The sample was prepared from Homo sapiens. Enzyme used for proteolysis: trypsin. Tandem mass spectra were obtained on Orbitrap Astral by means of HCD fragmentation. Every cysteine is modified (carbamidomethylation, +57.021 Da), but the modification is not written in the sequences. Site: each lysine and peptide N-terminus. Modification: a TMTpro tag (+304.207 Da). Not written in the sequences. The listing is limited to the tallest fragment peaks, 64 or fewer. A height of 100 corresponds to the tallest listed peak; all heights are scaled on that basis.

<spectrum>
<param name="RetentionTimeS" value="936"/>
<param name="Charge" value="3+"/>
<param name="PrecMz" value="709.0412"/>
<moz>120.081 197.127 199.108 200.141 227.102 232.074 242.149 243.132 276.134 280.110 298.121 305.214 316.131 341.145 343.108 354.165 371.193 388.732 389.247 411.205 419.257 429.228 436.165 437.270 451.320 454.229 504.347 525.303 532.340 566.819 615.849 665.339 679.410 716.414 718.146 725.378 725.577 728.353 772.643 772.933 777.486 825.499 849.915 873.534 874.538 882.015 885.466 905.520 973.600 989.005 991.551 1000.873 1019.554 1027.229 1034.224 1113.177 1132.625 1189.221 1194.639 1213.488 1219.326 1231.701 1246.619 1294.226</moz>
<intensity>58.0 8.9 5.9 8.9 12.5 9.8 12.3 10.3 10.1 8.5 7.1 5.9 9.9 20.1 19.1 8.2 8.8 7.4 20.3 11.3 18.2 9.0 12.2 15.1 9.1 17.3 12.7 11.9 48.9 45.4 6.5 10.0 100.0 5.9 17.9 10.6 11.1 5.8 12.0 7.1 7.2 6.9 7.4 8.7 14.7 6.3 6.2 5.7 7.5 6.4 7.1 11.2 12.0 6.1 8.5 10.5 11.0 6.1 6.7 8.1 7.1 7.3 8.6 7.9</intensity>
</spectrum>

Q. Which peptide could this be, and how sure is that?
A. NLFPENLVQACFQQI
P(correct): 99%

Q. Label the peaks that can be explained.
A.
* 679.410 = b3
* 120.081 = immonium F
* 532.340 = b2
* 341.145 = int PEN
* 419.257 = b1
* 454.229 = int PENL
* 504.347 = a2
* 242.149 = y2-H2O
* 436.165 = int CFQ
* 1019.554 = b6
* 1132.625 = b7
* 243.132 = y2-NH3
* 371.193 = y3-NH3
* 1231.701 = b8
* 991.551 = a6
* 305.214 = tag ion

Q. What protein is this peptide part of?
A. Excitatory amino acid transporter 2 (SLC1A2, P43004), residues 174 to 188.

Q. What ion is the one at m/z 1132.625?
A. m/z 1132.625 is due to b7, that is, the first 7 residues (NLFPENL), charge 1+.

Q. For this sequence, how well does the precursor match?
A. Referenced to the computed m/z of 709.0406, the error is +0.9 ppm.

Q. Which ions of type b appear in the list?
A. b1, b2, b3, b6, b7 and b8.